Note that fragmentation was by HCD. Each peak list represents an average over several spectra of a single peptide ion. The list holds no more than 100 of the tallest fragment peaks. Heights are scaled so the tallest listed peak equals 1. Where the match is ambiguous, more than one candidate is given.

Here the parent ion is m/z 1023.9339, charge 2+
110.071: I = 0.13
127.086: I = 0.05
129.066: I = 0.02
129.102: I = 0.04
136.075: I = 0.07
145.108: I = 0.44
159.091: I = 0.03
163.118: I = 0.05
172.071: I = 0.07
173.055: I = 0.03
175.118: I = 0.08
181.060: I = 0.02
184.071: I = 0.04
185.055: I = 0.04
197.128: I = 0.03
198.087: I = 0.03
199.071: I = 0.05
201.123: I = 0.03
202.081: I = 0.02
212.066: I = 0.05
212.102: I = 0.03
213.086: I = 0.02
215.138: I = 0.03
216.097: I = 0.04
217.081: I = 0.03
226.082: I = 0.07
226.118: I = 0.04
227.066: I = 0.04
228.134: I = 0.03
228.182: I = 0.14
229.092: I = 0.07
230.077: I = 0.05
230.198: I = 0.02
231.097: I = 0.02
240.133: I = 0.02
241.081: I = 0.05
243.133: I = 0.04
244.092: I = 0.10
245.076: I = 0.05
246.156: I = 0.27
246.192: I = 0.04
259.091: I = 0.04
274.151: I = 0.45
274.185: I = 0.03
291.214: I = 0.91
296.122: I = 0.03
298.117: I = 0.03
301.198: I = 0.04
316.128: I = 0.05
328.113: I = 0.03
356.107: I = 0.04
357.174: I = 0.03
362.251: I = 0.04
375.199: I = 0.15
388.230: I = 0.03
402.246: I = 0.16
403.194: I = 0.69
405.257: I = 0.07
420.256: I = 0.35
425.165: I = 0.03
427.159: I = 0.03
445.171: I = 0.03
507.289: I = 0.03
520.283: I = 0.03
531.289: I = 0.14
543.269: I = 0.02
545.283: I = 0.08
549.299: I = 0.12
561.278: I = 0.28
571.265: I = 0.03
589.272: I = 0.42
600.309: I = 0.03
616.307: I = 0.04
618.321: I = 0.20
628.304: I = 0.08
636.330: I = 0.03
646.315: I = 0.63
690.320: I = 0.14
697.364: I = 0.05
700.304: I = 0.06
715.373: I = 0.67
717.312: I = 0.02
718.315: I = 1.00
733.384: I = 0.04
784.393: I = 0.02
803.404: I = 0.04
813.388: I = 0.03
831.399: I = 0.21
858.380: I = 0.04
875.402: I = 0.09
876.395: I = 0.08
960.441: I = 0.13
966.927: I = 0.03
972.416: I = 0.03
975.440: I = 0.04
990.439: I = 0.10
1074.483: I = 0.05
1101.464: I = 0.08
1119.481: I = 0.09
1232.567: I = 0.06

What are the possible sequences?
(itraq4)-EEWEIENC(cam)PS(ph)EEK(itraq4) - confident

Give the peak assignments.
intact tag = 145.108, imm W = 159.091, internal EI-28 = 215.138, internal EN-28 = 216.097, internal EN-18 = 226.082, internal EE-28 = 231.097, internal EE-18 = 241.081, internal EI = 243.133, internal EN = 244.092, a1 = 246.156, internal EE = 259.091, b1 = 274.151, y1-17 = 274.185, y1 = 291.214, internal EW-18 = 298.117, internal EW = 316.128, internal IEN = 357.174, a2 = 375.199, y2-18 = 402.246, b2 = 403.194, y2 = 420.256, internal EWE-18 = 427.159, internal EWE = 445.171, y3-18 = 531.289, y3 = 549.299, a3 = 561.278, b3-18 = 571.265, b3 = 589.272, y4-98 = 618.321, a4 = 690.320, b4-18 = 700.304, y5-98 = 715.373, b4 = 718.315, a5 = 803.404, b5-18 = 813.388, b5 = 831.399, y6-98 = 875.402, y6-98 M+1 = 876.395, b6 = 960.441, b7 = 1074.483

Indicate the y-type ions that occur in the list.
y1, y2 and y3.

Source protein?
Vacuolar iron transporter (VIT, Q8I5I0), residues 113 to 125.